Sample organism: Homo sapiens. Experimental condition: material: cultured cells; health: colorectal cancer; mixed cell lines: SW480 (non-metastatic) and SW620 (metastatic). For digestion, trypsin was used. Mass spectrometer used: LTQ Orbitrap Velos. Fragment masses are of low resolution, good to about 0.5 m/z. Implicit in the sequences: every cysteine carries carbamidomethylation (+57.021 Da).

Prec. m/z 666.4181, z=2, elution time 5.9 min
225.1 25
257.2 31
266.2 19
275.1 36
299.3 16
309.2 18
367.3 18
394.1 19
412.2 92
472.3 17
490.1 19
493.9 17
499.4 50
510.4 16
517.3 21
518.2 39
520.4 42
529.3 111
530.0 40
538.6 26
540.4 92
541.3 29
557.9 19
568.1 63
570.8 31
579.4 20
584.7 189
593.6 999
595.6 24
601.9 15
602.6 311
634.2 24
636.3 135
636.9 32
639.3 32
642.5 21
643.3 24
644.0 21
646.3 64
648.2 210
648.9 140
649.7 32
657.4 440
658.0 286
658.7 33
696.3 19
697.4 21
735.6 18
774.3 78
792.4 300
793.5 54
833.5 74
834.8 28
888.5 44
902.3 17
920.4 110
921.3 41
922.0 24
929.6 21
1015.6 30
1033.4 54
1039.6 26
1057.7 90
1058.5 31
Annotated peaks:
257.2: y2-18
275.1: y2
412.2: y3 or b4
499.4: y4
517.3: y9^2
529.3: b10^2
540.4: b5
541.3: b5 isotope
593.6: b11^2 or y11-18^2
602.6: y11^2
636.3: y5
657.4: p-18^2
774.3: y7-18
792.4: y7
793.5: y7 isotope
833.5: b8
920.4: y8 or b9
1015.6: y9-18
1033.4: y9
1039.6: b10-18
1057.7: b10
1058.5: b10 isotope
Proposed peptide: KAVLKGVHSHKK 99%
Intensity explained: 63%
Species: Homo sapiens
Observed mass: 1330.822 Da
Order taken from the database: A2-V3, L4-K5, G6-V7, S9-H10